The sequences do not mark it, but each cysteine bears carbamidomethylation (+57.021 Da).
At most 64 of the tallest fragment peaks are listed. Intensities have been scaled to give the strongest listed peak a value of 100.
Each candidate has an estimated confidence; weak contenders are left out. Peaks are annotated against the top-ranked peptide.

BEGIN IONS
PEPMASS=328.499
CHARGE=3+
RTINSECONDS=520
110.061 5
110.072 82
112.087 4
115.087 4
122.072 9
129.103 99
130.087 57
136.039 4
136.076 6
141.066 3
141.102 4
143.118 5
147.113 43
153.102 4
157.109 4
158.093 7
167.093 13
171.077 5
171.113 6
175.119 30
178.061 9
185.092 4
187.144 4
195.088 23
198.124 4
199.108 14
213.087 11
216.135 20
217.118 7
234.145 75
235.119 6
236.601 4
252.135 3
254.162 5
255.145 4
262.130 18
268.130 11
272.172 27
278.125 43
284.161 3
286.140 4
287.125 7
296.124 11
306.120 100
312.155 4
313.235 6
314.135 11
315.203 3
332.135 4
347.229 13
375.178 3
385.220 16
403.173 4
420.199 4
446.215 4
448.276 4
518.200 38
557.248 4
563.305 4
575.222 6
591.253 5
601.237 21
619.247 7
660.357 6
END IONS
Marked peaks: y1 at 147.11; y2 at 234.15; y3 at 347.23; y4 at 448.28; y5 at 563.31; y6 at 660.36; y1-H2O at 129.10; y1-NH3 at 130.09; y2-H2O at 216.14; y2-NH3 at 217.12; b3-H2O at 306.12; b4-H2O at 403.17; b5-H2O at 518.20; b6-H2O at 619.25; internal GH-CO at 167.09; internal PD-CO at 185.09; internal GH at 195.09; internal PD at 213.09; internal HP at 235.12; internal PDT-H2O at 296.12; internal PDT at 314.14; imm(H) at 110.07
Likeliest peptide: EGHPDTLSK
Match probability: 99%
Calculated mass: 982.4720 Da
Intensity explained: 65%
Bonds covered: 6 of 8
Source protein: Protein S100-A9 (S100a9, P31725)
Protein positions: 27-35
Species: Mus musculus
Observed mass: 982.475 Da
Residues the ladder does not order: E1-H3

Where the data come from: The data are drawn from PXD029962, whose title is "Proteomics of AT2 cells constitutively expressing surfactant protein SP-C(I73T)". The sample material stems from Mus musculus. The sample: strain: C57BL/6J; material: isolated lung alveolar type 2 cells; genotype: wild type (WT/CreERT). Proteins were proteolysed with trypsin. Fragmentation by HCD; spectra measured on Q Exactive HF.